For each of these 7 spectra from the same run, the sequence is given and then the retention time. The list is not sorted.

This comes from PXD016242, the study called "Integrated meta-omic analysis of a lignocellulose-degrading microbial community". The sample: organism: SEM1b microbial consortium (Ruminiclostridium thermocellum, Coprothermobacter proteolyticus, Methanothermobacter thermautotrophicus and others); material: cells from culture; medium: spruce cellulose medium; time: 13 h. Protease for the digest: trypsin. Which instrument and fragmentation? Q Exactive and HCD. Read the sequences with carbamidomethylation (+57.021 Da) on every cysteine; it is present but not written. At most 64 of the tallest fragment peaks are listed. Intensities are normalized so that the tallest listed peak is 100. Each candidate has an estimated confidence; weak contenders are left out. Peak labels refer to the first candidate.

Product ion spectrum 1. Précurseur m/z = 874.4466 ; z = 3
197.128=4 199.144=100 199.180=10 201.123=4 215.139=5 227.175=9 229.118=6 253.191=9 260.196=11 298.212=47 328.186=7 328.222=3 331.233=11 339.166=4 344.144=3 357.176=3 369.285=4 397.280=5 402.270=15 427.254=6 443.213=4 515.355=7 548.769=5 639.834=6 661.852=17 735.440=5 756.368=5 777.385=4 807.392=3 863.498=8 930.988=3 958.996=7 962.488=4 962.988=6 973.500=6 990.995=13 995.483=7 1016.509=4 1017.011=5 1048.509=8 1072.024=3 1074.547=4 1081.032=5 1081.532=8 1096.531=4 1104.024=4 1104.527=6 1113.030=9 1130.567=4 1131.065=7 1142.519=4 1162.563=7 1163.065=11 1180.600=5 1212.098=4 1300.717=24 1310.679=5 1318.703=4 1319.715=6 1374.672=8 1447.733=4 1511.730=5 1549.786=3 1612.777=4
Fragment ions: 197.128 int TL-H2O; 199.144 b2+; 201.123 int VE-CO; 215.139 int TL; 229.118 int VE; 260.196 y2+; 298.212 b3+; 328.186 int VVE; 331.233 y3+; 344.144 int VED; 369.285 a4+; 397.280 b4+; 402.270 y4+; 427.254 int VVVE; 443.213 int VVED; 515.355 y5+; 735.440 y7+; 756.368 y15++; 863.498 y9+; 958.996 y20-CH4SO++; 962.488 y19++; 962.988 y19++ isotope; 990.995 y20++; 1016.509 y21-CH4SO++; 1017.011 y21-CH4SO++ isotope; 1048.509 y21++; 1081.032 y22-CH4SO++; 1081.532 y22-CH4SO++ isotope; 1104.024 y22-H2O++; 1104.527 y22-H2O++ isotope; 1113.030 y22++; 1130.567 y23-CH4SO++; 1131.065 y23-CH4SO++ isotope; 1162.563 y23++; 1163.065 y23++ isotope; 1212.098 y24++; 1310.679 y14-CH4SO+; 1374.672 y14+; 1447.733 y15-CH4SO+; 1511.730 y15+; 1612.777 y16+
Top candidate: VVVVEDGPTLTHGGM[+15.9949]SYGAGYIAAIK
Estimated probability: 0.99
Alternative assignments: none close
Eluted at 28.1 min

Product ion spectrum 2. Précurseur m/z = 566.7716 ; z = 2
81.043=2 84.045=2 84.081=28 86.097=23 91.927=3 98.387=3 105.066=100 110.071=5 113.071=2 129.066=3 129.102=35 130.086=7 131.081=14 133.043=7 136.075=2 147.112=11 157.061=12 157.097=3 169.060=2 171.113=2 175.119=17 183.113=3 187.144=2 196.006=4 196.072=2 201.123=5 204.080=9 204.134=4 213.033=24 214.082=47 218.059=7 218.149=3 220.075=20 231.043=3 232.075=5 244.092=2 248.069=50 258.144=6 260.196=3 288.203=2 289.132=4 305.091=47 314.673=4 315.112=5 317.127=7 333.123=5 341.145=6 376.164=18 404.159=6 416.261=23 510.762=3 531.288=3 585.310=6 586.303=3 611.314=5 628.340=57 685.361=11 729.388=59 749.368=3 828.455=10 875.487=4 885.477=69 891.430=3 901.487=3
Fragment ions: 84.045 Imm-Q-NH3; 86.097 Imm-L/I; 129.102 int GV-CO; 133.043 Imm-C(cam); 157.097 int GV; 175.119 y1+; 183.113 int VT-H2O; 201.123 int VT; 218.059 int CG; 220.075 a2+; 244.092 int DQ; 248.069 b2+; 258.144 int GVT; 288.203 y2+; 305.091 b3+; 314.673 y5++; 317.127 int CGV; 341.145 int PDQ; 376.164 a4+; 404.159 b4+; 416.261 y3+; 531.288 y4+; 611.314 y5-NH3+; 628.340 y5+; 729.388 y6+; 828.455 y7+; 885.477 y8+
Top candidate: SCGVTPDQIR
Estimated probability: 0.90
Alternative assignments: none close
Eluted at 12.4 min

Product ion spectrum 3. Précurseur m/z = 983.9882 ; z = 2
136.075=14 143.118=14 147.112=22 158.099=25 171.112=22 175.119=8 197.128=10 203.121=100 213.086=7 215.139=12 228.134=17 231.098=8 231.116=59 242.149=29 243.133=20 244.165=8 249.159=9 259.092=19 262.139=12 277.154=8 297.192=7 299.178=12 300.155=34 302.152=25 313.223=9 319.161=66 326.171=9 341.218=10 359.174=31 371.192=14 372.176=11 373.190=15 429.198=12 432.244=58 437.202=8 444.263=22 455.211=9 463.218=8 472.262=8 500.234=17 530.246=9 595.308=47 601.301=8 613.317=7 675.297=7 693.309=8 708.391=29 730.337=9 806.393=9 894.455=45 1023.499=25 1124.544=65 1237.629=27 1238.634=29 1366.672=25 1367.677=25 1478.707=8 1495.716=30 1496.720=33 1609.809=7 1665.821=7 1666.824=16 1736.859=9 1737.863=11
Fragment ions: 136.075 Imm-Y; 143.118 int VA-CO; 147.112 y1+; 171.112 int VA; 197.128 int IT-H2O; 203.121 a2+; 213.086 int TE-H2O; 215.139 int IT; 228.134 int VAG; 231.098 int TE; 231.116 b2+; 242.149 int AGL; 243.133 int LE; 249.159 int LY-CO; 259.092 int EE; 262.139 y2+; 277.154 int LY; 300.155 int GLE; 302.152 b3+; 319.161 y3+; 341.218 int VAGL; 359.174 b4+; 371.192 int AGLE; 372.176 int LEE; 429.198 int GLEE; 432.244 y4+; 444.263 a5+; 463.218 int GELY; 472.262 b5+; 595.308 y5+; 601.301 b6+; 708.391 y6+; 730.337 b7+; 894.455 y8+; 1023.499 y9+; 1124.544 y10+; 1237.629 y11+; 1238.634 y11+ isotope; 1366.672 y12+; 1367.677 y12+ isotope; 1495.716 y13+; 1496.720 y13+ isotope; 1665.821 y15+; 1736.859 y16+; 1737.863 y16+ isotope
Top candidate: MVAGLEEITEGELYIGDK
Estimated probability: 0.99
Alternative assignments: none close
Eluted at 44.2 min

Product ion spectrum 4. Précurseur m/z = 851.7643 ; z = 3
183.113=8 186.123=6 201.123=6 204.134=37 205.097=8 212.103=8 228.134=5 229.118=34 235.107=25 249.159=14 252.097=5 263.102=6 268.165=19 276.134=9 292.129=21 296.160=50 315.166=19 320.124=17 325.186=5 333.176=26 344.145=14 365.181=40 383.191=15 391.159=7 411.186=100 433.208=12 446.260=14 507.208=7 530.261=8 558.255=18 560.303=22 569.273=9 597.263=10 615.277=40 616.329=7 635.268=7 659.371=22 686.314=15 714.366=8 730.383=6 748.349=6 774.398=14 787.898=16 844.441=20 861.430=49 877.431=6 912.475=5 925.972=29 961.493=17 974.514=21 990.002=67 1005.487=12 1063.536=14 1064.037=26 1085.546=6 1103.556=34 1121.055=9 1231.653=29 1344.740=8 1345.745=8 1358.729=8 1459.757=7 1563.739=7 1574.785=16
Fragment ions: 183.113 int IS-H2O; 186.123 y2-H2O+; 201.123 int IS; 204.134 y2+; 205.097 int FG; 228.134 int NL; 229.118 int LD; 235.107 int AY; 263.102 int DF; 276.134 int FGA; 292.129 int GAY; 296.160 b3-NH3+; 315.166 y3-H2O+; 320.124 int DFG; 333.176 y3+; 344.145 int IDD; 391.159 int DFGA; 411.186 b4-NH3+; 433.208 int LDFG; 446.260 y4+; 507.208 int YIDD; 558.255 b5-NH3+; 560.303 y5+; 615.277 b6-NH3+; 616.329 y11++; 659.371 y6+; 686.314 b7-NH3+; 730.383 y13++; 774.398 y7+; 787.898 y14++; 844.441 y15++; 861.430 y8+; 925.972 y16++; 961.493 y17++; 974.514 y9+; 990.002 y18++; 1063.536 y19++; 1064.037 y19++ isotope; 1085.546 y10-H2O+; 1103.556 y10+; 1121.055 y20++; 1231.653 y11+; 1344.740 y12+; 1345.745 y12+ isotope; 1459.757 y13+; 1574.785 y14+
Top candidate: QALDFGAYIDDLKEISDVNLEGK
Estimated probability: 0.99
Alternative assignments: none close
Eluted at 68.7 min

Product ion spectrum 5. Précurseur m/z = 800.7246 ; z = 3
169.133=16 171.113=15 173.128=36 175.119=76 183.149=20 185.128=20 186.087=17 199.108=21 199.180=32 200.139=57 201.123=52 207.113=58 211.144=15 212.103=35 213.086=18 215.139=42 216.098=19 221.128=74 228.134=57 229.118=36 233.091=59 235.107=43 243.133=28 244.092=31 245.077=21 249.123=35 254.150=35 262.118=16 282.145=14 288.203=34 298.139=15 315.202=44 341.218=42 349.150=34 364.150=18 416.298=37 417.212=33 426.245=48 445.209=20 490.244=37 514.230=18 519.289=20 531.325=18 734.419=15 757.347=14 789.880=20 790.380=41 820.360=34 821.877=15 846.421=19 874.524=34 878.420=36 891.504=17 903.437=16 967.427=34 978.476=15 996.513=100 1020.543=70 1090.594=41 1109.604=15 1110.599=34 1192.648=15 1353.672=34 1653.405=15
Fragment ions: 175.119 y1+; 200.139 y3-NH3++; 254.150 a3+; 282.145 b3+; 288.203 y2+; 416.298 y3+; 417.212 a4+; 445.209 b4+; 514.230 b5-H2O+; 531.325 y4+; 789.880 y13-CH4SO++; 821.877 y13++; 846.421 y14-CH4SO++; 878.420 y14++; 891.504 y7+; 978.476 y16++; 1020.543 y8+
Top candidate: [-17.0265]-QGIYSILDM[+15.9949]M[+15.9949]NVENFVDKLR
Estimated probability: 0.99
Alternative assignments: none close
Eluted at 61.2 min

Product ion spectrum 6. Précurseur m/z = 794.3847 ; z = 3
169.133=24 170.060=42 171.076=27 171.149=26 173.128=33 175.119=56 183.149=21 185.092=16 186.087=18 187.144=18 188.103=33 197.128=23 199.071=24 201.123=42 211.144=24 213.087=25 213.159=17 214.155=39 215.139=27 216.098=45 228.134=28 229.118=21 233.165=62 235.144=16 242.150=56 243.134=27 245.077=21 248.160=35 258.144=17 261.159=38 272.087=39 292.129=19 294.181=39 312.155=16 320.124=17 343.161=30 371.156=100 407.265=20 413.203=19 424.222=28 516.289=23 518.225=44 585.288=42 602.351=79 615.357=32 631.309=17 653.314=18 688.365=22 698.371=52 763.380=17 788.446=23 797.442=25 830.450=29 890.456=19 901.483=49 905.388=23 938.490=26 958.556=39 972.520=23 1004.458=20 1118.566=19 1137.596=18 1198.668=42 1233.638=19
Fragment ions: 175.119 y1+; 185.092 a2+; 213.087 b2+; 312.155 b3+; 413.203 b4+; 516.289 y4+; 615.357 y5+; 830.450 y7+; 901.483 y8+; 905.388 b8+; 972.520 y9+; 1004.458 b9+
Top candidate: DPVTFSEEVYNQAANTVNNLR
Estimated probability: 0.99
Alternative assignments: none close
Eluted at 56.9 min

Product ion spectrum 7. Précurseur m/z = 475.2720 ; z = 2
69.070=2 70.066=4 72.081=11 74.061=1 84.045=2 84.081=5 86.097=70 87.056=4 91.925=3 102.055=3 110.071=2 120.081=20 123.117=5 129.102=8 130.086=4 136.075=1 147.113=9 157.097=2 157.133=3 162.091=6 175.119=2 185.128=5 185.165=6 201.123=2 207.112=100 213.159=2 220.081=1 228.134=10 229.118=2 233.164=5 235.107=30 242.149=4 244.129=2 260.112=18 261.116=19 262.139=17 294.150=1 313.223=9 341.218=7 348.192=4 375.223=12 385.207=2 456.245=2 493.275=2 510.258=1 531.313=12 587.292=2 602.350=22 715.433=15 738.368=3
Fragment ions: 72.081 Imm-V; 84.081 Imm-K-NH3; 86.097 Imm-L/I; 120.081 Imm-F; 129.102 y1-H2O+; 130.086 y1-NH3+; 147.113 y1+; 157.097 int GV; 157.133 int IA-CO; 185.128 int IA; 185.165 int VI-CO; 201.123 int ID-CO; 207.112 a2+; 213.159 int VI; 228.134 int AGV; 229.118 int ID; 235.107 b2+; 242.149 int IAG; 244.129 y2-H2O+; 262.139 y2+; 341.218 int IAGV; 348.192 b3+; 375.223 y3+; 385.207 int GVID; 531.313 y5+; 602.350 y6+; 715.433 y7+
Top candidate: SFIAGVIDK
Estimated probability: 0.99
Alternative assignments: none close
Eluted at 22.5 min